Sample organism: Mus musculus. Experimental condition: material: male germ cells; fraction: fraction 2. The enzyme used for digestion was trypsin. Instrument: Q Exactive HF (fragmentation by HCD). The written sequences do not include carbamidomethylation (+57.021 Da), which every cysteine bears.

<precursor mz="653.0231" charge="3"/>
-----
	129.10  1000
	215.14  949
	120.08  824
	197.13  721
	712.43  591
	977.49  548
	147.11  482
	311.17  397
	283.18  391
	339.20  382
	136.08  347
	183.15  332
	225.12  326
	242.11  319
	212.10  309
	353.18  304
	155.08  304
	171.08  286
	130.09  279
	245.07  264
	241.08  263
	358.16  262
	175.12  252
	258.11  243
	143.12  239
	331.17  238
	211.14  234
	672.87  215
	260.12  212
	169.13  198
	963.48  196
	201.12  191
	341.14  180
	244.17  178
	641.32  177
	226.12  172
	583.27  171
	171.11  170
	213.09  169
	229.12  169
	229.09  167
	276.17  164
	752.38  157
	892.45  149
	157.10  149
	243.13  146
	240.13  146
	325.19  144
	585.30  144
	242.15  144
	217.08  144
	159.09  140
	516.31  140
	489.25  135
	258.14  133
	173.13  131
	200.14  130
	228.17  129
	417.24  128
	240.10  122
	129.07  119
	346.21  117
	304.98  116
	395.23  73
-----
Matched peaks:
ion	m/z
y1	147.11
y3	346.21
y4	417.24
y5	516.31
y7	712.43
y12^2	672.87
b2	243.13
y1-18	129.10
y1-17	130.09
y2-17	258.14
b2-18	225.12
b3-18	353.18
a2	215.14
VAA internal	242.15
ELN[+0.9840] internal	358.16
immonium F	120.08
Hits:
* ELQELN[+0.9840]ELFKPVVAAQK | 85%
Chemical formula: C89H145N21O28
Theoretical neutral mass: 1956.0568 Da
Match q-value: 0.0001
Organism: Mus musculus
Precursor neutral mass: 1956.047 Da